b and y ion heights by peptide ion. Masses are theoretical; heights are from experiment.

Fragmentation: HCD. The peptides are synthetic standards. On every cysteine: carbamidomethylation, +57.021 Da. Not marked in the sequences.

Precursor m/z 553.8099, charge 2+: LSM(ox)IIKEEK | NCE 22
147.113 29 y1
201.123 16 b2
276.155 81 y2
348.159 22 b3
405.198 13 y3
453.752 80 y7++
461.243 23 b4
480.757 4 b8++
497.268 100 y8++
533.293 28 y4
574.327 17 b5
646.377 32 y5
702.422 4 b6
759.461 32 y6
831.464 57 b7
906.496 20 y7
960.507 20 b8
993.529 8 y8

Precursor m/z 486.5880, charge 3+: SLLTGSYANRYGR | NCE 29
175.119 3 y1
201.123 22 b2
314.207 3 b3
368.696 1 y6++
395.204 1 y3
415.255 2 b4
450.228 1 y7++
493.744 3 y8++
522.255 33 y9++
572.778 76 y10++
629.320 100 y11++
642.323 2 b12++
685.862 1 y12++

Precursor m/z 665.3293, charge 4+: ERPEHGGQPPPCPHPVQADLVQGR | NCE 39
175.119 13 y1
232.140 8 y2
286.151 22 b2
325.156 42 b5++
330.158 3 b9+++
353.667 44 b6++
360.199 13 y3
362.509 2 b10+++
382.178 47 b7++
446.207 82 b8++
459.267 15 y4
494.733 17 b9++
512.246 54 b4
525.268 2 y14+++
541.801 7 y10++
543.260 5 b10++
557.619 3 y15+++
572.352 66 y5
591.786 2 b11++
610.331 11 y11++
634.301 3 b17+++
649.305 28 b5
658.857 14 y12++
671.802 2 b12++
706.327 5 b6
738.872 5 y13++
758.416 28 y7
763.348 39 b7
787.399 19 y14++
835.925 62 y15++
884.452 11 y16++
886.474 39 y8
891.407 50 b8
985.543 15 y9
988.460 2 b9
1043.979 2 b19++
1082.595 100 y10
1100.521 4 b20++
1219.654 7 y11
1316.707 23 y12
1342.596 2 b12
1476.738 3 y13
1573.790 9 y14
1670.843 1 y15

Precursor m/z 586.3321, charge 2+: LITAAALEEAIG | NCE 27
189.123 82 y2
227.175 74 b2
260.160 6 y3
328.223 15 b3
470.297 22 b5
541.334 63 b6
654.419 43 b7
783.461 39 b8
912.504 89 b9
983.541 100 b10

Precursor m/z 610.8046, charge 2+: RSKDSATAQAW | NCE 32
205.097 83 y1
276.134 66 y2
404.193 9 y3
409.212 28 b8++
473.241 54 b9++
487.262 30 b4
508.760 44 b10++
645.331 20 b6
746.379 19 b7
817.416 68 b8
945.475 100 b9
1016.512 51 b10

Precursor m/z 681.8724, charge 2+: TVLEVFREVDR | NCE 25
175.119 100 y1
201.123 14 b2
290.146 4 y2
314.207 6 b3
389.214 17 y3
443.250 7 b4
460.751 20 y7++
518.257 5 y4
542.318 4 b5
581.814 6 y9++
631.349 2 y10++
674.358 6 y5
845.488 3 b7
974.531 10 b8
1073.599 4 b9
1188.626 72 b10

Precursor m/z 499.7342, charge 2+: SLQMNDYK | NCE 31
147.113 28 y1
201.123 54 b2
310.176 100 y2
329.182 14 b3
399.676 2 y6++
425.203 22 y3
539.246 33 y4
670.286 74 y5
798.345 78 y6

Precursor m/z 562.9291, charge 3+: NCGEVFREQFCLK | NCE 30
147.113 11 y1
260.197 6 y2
275.081 15 b2
420.228 5 y3
490.753 8 y7++
564.287 56 y8++
567.296 7 y4
613.821 28 y9++
678.342 27 y10++
695.354 1 y5
706.853 100 y11++
786.869 21 y12++
824.397 2 y6

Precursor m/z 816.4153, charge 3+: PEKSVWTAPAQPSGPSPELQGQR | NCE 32
175.119 7 y1
227.103 16 b2
303.178 2 y2
355.198 15 b3
360.199 15 y3
414.222 27 y7++
414.716 11 b7++
442.230 6 b4
450.235 3 b8++
457.738 4 y8++
488.258 13 y4
498.761 5 b9++
506.265 13 y9++
534.280 2 b10++
534.775 14 y10++
541.298 9 b5
578.291 4 y11++
598.309 6 b11++
601.342 19 y5
626.818 64 y12++
690.847 2 y13++
718.862 1 b14++
727.377 15 b6
730.384 7 y6
767.388 4 b15++
774.892 11 y15++
810.410 10 y16++
827.437 63 y7
828.425 34 b7
899.462 41 b8
914.469 16 y8
996.515 3 b9
1011.522 41 y9
1067.552 8 b10
1068.543 44 y10
1155.575 23 y11
1195.611 20 b11
1252.628 100 y12
1380.687 3 y13
1436.717 2 b14
1451.724 3 y14

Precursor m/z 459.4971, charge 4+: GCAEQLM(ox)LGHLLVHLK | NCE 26
147.113 8 y1
218.059 52 b2
260.197 11 y2
289.096 17 b3
361.750 5 y6++
397.256 15 y3
418.139 16 b4
430.279 14 y7++
430.597 18 y11+++
458.790 36 y8++
473.283 9 y12+++
496.324 14 y4
515.332 71 y9++
516.297 9 y13+++
539.976 11 y14+++
546.198 25 b5
588.850 100 y10++
609.408 22 y5
645.392 48 y11++
659.282 11 b6
709.421 48 y12++
722.492 14 y6
773.942 5 y13++
806.317 3 b7
859.551 4 y7
916.573 5 y8
1029.657 5 y9

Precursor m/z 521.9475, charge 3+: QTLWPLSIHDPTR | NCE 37
175.119 15 y1
230.114 6 b2
276.167 1 y2
313.156 24 y5++
343.198 2 b3
369.698 3 y6++
373.219 100 y3
413.214 12 y7++
469.756 10 y8++
488.246 19 y4
518.283 26 y9++
611.322 2 y10++
625.305 35 y5
695.362 1 b12++
738.389 8 y6
825.421 41 y7
938.505 14 y8
939.530 5 b8
1035.558 17 y9